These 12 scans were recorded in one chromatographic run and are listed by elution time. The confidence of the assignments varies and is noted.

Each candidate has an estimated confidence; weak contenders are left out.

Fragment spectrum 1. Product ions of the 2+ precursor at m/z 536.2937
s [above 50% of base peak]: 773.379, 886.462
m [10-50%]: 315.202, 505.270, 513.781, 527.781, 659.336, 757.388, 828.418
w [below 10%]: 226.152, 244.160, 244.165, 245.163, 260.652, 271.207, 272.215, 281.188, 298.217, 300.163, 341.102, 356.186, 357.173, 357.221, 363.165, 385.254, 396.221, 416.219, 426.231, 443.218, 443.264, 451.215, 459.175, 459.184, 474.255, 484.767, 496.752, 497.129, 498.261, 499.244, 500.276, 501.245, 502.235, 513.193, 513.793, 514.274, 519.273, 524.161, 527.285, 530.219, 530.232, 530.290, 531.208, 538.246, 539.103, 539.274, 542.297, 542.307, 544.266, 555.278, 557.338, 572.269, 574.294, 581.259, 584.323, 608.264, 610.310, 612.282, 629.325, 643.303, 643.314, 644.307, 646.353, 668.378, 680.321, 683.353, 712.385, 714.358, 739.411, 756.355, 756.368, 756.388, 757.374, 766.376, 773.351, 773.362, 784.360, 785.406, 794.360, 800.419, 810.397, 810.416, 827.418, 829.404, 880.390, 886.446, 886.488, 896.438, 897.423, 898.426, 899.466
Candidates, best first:
- SSNNQLALPK	65%
Explained peaks: b8 828.418; prec-NH3++ 527.781; y2 244.165; b6 644.307; prec-H2O++ 527.285; b5 531.208; b8-H2O 810.416

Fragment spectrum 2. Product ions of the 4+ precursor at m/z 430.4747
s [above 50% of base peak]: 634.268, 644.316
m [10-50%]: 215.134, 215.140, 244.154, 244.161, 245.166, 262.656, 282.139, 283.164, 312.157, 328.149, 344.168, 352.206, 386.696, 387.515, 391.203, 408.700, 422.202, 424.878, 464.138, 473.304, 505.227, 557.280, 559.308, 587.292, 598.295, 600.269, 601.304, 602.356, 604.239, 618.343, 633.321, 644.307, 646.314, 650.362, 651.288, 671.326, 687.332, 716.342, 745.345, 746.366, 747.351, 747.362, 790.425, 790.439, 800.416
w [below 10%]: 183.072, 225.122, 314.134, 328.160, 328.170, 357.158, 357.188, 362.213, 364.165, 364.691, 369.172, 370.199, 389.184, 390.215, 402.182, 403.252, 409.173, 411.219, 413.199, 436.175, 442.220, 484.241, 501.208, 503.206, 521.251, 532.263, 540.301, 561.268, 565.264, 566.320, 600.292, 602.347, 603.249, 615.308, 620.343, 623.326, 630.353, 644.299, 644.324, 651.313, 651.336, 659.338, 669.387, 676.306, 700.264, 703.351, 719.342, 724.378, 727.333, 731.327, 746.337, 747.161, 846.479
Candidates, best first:
- SGSKPTEIESTETKPK	90%
Chemical formula: C72H123N19O29
Bonds covered: 7 of 15
Residues whose order the peaks leave open: S1-E7, T13-K14, P15-K16
Explained peaks: b7 687.332; b8 800.416; b7++ 344.168; y4 473.304; y2 244.161; y6++ 352.206; y7 790.425; y11-NH3++ 623.326; y5 602.347

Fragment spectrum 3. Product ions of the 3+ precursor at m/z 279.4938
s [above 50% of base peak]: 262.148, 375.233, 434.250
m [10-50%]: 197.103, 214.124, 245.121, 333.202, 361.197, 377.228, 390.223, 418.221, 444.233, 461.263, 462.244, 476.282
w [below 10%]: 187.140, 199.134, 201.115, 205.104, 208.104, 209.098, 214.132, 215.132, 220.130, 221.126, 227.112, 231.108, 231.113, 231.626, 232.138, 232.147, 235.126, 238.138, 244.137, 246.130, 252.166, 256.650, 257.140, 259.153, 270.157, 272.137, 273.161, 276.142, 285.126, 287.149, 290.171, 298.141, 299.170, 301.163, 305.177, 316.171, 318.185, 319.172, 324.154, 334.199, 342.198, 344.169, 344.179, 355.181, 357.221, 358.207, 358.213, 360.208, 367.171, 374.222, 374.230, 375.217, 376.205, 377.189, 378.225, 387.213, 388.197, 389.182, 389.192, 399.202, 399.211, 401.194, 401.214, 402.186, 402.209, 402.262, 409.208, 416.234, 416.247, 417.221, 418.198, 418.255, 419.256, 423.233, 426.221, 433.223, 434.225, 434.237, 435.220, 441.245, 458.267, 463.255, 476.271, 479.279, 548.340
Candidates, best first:
- GRFTISR	85%
- GRFTLSR	5%
Chemical formula: C36H61N13O10
Bonds covered: 5 of 6
Residues whose order the peaks leave open: S6-R7
Explained peaks (top candidate): y2 262.148; y3 375.233; a4 434.250; b4 462.244; b4-H2O 444.233; a3 333.202; b3 361.197; y6++ 390.223; b2-NH3 197.103; y2-NH3 245.121; y4 476.282; y3-H2O 357.221; b3-NH3 344.169; y4-H2O 458.267; y2-H2O 244.137; b2 214.132; b4++ 231.626; y3-NH3 358.207

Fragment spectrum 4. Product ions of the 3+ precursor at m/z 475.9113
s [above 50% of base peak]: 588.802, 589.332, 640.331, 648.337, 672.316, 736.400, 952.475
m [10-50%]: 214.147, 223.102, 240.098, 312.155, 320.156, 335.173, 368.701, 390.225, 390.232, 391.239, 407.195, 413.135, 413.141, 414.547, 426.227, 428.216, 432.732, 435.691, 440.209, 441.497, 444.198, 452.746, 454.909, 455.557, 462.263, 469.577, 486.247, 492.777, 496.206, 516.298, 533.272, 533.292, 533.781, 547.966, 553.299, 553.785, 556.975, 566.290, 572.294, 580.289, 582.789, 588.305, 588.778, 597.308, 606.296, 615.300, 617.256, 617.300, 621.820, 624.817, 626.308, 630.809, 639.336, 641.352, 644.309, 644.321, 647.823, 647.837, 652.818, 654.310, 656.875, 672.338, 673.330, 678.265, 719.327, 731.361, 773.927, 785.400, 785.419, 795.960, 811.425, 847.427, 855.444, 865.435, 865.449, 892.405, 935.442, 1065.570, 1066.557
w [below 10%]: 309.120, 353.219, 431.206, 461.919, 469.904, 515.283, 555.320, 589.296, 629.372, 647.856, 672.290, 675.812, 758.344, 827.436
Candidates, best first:
- MTQLSEFGEQKK	99%
Chemical formula: C61H100N16O21S
Bonds covered: 7 of 11
Residues whose order the peaks leave open: G8-K12
Explained peaks: y10-NH3++ 588.802; y8 952.475; y5 589.332; y6 736.400; y11++ 13C 648.337; y11++ 647.837; y10-H2O++ 588.305; y7-H2O 847.427; y9 1065.570; y10++ 597.308; y6++ 368.701; y9++ 533.292; y7 865.435; y8-NH3 935.442; y5-NH3 572.294; y4-NH3 515.283; prec-H2O+++ 469.904; b6-H2O 672.290

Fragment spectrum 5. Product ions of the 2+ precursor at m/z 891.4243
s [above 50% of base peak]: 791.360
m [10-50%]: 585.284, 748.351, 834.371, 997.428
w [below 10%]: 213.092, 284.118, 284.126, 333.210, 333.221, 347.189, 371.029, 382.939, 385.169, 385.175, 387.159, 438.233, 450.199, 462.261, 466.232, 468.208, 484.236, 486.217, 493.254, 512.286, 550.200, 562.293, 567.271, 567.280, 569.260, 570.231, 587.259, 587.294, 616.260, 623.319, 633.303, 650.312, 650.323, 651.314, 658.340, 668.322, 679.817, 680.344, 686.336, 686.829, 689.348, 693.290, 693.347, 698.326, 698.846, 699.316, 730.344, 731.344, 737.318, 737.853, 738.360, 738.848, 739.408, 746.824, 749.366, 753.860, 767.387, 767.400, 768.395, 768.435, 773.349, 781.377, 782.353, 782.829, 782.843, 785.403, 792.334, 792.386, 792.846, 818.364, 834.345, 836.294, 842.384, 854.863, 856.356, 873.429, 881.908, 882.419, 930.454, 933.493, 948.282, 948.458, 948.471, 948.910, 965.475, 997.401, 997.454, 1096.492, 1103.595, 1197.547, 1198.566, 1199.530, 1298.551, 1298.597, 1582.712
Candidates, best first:
- TVPDATTVYPC[Carbamidomethyl]DESVK	99%
Chemical formula: C76H120N18O29S
Bonds covered: 9 of 15
Residues whose order the peaks leave open: T1-V2, P3-A5, C11-D12, S14-K16
Explained peaks: y14++ 791.360; y7 834.371; y8 997.428; b6 585.284; y10 1197.547; y14-H2O++ 782.353; y9 1096.492; b7-H2O 668.322; internal-PDATT 486.217; b8 785.403; b9-H2O 930.454; b8-H2O 767.387; prec-H2O++ 882.419; b5 484.236; b5-H2O 466.232; b6-H2O 567.280; internal-PDA 284.126; y6 737.318; b7 686.336; y11 1298.597; y14-NH3++ 782.843; b9 948.471; y4 462.261; internal-PDAT 385.169; y3 333.210; a7 658.340

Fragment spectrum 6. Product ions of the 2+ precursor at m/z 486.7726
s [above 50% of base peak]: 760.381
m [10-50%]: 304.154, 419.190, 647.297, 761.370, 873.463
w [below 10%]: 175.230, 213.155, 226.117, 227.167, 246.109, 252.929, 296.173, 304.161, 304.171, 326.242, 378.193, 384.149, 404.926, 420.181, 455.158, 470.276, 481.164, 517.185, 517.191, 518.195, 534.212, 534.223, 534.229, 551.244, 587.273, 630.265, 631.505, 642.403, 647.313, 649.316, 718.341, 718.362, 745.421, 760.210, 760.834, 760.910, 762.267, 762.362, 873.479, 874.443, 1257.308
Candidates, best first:
- VLIIDDER	99%
Chemical formula: C42H73N11O15
Bonds covered: 6 of 7
Residues whose order the peaks leave open: E7-R8
Explained peaks: y6 760.381; y5 647.297; y7 873.463; y3 419.190; y4 534.212; b3 326.242; y5-NH3 630.265; y2 304.161; y4-NH3 517.191

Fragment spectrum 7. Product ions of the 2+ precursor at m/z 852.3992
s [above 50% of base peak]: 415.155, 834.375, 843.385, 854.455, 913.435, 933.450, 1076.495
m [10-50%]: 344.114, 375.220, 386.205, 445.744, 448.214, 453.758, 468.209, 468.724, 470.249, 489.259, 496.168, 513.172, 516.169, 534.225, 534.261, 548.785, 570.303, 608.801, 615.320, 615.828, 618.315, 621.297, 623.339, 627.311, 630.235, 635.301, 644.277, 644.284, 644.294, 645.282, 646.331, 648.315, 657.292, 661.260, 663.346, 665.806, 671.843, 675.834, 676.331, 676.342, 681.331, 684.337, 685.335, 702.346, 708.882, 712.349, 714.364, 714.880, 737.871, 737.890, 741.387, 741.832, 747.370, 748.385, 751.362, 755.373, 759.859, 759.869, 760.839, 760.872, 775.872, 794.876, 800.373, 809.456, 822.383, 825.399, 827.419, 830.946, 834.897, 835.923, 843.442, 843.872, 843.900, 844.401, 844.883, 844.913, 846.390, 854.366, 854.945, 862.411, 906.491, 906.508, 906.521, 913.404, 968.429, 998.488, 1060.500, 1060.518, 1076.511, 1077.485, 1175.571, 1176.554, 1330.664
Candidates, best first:
- NADTELFGTHENDLK	99%
Chemical formula: C72H110N20O28
Bonds covered: 8 of 14
Residues whose order the peaks leave open: N1-A2, T4-L6, G8-T9, D13-K15
Explained peaks: y8 913.435; prec-H2O++ 843.385; y13++ 759.859; y9 1060.500; y5 618.315; y12++ 702.346; y4 489.259; y6 755.373; y3 375.220; prec-NH3++ 843.872; y8-H2O++ 448.214; b6 644.284
Likely interfering peptide: NDNALVELSYEHNGK (2+, m/z 851.91): b4 415.155; b6 627.311; y7 834.375; y9 1076.495; y10 1175.571

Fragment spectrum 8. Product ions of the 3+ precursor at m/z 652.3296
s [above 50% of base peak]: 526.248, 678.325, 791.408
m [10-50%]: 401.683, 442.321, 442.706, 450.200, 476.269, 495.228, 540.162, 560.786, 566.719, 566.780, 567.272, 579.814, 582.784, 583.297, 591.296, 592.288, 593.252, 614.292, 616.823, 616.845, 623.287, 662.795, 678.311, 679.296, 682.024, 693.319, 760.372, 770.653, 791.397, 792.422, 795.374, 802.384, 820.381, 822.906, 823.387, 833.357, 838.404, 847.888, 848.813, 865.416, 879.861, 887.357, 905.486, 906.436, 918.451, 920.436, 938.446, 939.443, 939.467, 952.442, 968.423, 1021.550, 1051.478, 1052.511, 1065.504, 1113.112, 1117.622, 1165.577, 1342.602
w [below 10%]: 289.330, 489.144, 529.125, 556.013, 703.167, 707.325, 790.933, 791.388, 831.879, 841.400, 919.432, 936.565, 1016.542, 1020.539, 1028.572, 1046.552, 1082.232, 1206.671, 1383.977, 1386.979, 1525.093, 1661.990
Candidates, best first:
- GAQHQTQSVNIISDAVMR	90%
Chemical formula: C80H135N27O28S
Bonds covered: 7 of 17
Residues whose order the peaks leave open: G1-T6, Q7-S8, V9-N10, A15-R18
Explained peaks: y6 678.325; b10++ 526.248; y7 791.408; b11++ 582.784; b8-H2O 820.381; internal-QHQT 495.228; b6 623.287; y5 591.296; y4 476.269; b9-NH3 920.436; y10 1117.622; b10 1051.478; b9-H2O 919.432

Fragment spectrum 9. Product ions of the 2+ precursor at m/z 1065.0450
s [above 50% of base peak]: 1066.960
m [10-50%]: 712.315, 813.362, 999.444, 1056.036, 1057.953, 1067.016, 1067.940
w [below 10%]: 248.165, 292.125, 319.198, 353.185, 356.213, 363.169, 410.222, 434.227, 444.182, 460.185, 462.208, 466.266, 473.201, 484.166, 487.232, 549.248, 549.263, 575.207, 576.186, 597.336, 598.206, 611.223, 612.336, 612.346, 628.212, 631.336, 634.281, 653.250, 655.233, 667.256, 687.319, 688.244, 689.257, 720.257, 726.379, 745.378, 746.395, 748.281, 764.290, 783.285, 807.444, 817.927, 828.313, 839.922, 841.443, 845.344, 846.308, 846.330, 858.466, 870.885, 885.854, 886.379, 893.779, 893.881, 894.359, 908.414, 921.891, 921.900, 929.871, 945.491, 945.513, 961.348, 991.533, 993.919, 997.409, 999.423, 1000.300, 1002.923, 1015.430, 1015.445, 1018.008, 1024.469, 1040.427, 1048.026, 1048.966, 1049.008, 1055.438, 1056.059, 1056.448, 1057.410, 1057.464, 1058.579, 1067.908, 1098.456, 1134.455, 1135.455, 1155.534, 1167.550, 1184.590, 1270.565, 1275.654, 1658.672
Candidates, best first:
- QQILENESELSINQNELK	90%
Chemical formula: C89H149N25O35
Bonds covered: 7 of 17
Residues whose order the peaks leave open: Q1-E5, E7-E9, Q14-K18
Explained peaks: prec-H2O++ 1056.036; y6 745.378; y8 945.491; y5 631.336; y7 858.466; y9 1058.579; b10 1184.590; b6 726.379; b4-NH3 466.266; b5 612.336; b10-NH3 1167.550; b3-NH3 353.185; y7-NH3 841.443

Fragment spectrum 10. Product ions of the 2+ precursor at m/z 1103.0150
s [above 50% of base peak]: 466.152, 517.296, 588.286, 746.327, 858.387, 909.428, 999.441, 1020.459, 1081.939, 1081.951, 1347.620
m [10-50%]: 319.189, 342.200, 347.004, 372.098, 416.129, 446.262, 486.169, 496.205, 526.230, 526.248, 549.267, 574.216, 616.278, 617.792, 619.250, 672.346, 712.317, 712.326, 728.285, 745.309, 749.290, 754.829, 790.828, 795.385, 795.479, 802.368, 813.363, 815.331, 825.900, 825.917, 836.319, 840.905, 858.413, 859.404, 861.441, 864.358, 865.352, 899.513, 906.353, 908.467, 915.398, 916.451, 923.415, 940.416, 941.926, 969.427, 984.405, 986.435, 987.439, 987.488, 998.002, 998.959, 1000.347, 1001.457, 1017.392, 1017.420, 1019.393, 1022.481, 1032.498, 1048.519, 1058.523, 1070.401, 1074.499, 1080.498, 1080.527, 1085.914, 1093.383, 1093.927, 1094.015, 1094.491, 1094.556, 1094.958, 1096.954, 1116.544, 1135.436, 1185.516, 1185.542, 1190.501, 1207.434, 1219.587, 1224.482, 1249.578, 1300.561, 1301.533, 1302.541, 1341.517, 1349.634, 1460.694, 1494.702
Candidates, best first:
- C[Carbamidomethyl]NDLIEIGAQAC[Carbamidomethyl]TSPEEVAK	90%
Chemical formula: C90H149N25O35S2
Bonds covered: 7 of 19
Residues whose order the peaks leave open: C1-D3, G8-A11, C12-S14, P15-E16, E17-K20
Explained peaks: y13 1347.620; y9 1020.459; b3-H2O 372.098; y17++ 908.467; y6 672.346; b7 858.413; b4-NH3 486.169; b5 616.278; y15++ 795.385; prec-NH3++ 1094.491; y4 446.262; b6 745.309; y14 1460.694; b6-NH3 728.285; prec-H2O++ 1094.015; b9-NH3 969.427; b11 1185.542

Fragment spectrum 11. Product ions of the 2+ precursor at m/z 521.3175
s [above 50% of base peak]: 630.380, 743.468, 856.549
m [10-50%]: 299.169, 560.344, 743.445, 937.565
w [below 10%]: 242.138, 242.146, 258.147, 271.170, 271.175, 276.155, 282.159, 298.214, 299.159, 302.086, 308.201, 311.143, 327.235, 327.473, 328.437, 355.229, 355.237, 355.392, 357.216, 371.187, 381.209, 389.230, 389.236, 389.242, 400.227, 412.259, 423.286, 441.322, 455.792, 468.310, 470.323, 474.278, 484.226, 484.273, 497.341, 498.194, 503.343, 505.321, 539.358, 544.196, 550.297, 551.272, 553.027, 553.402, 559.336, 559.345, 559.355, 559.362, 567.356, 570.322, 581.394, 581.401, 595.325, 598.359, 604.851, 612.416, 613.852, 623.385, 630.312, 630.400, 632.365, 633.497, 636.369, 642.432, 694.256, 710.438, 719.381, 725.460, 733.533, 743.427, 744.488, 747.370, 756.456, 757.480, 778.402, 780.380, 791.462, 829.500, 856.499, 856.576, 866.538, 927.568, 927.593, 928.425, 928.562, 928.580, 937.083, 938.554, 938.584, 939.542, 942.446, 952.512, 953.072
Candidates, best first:
- NALIAGLIEK	99%
Chemical formula: C47H84N12O14
Bonds covered: 7 of 9
Residues whose order the peaks leave open: G6-L7, E9-K10
Explained peaks: y6 630.380; y7 743.468; y8 856.549; b3 299.169; internal-LIAG 355.237; y9-NH3++ 455.792; y3 389.242; y5 559.345; y2 276.155; y5-H2O++ 271.170; y2-H2O 258.147; internal-ALI 298.214; y9 927.593; b4 412.259; b7-NH3 636.369; a3 271.175; y7-H2O 725.460

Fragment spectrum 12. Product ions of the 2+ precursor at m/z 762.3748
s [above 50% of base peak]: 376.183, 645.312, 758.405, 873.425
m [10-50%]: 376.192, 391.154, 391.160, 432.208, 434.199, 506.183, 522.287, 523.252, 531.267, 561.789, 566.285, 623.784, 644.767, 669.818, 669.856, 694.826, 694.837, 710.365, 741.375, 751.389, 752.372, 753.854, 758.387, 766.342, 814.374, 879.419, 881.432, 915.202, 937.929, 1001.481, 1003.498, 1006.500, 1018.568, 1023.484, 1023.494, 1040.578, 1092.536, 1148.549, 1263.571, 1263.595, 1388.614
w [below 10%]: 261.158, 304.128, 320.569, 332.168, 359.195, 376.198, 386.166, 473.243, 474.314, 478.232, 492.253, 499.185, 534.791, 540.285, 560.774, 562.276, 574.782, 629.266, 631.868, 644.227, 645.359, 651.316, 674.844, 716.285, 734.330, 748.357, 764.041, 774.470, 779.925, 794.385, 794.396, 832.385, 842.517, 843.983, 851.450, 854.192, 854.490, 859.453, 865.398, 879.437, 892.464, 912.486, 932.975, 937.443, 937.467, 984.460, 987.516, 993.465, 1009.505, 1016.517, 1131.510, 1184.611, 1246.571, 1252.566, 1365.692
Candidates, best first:
- FIDFQDINVC[Carbamidomethyl]PR	99%
Chemical formula: C68H102N18O20S
Bonds covered: 9 of 11
Residues whose order the peaks leave open: F1-I2, P11-R12
Explained peaks: y7 873.425; b3 376.183; y5 645.312; y6 758.405; y4 531.267; y9 1148.549; y8 1001.481; b9 1092.536; b7 879.419; y6-NH3 741.375; b4 523.252; b6 766.342; y10 1263.571; y3 432.208; internal-DFQ 391.160; y10-NH3++ 623.784; prec-NH3++ 753.854; b5 651.316; b2 261.158; y9++ 574.782; y8-NH3 984.460; y9-NH3 1131.510; y10-NH3 1246.571; b10 1252.566; b8 993.465

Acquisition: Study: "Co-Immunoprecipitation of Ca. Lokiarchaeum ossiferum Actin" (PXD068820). The sample derives from Candidatus Lokiarchaeum ossiferum. Recorded for this sample: material: formaldehyde-crosslinked cell lysate; treatment: anti-Lokiactin antibody pull-down; extract: immunoprecipitation, on-bead digest. The protease here was trypsin. Tandem mass spectra were obtained on timsTOF HT.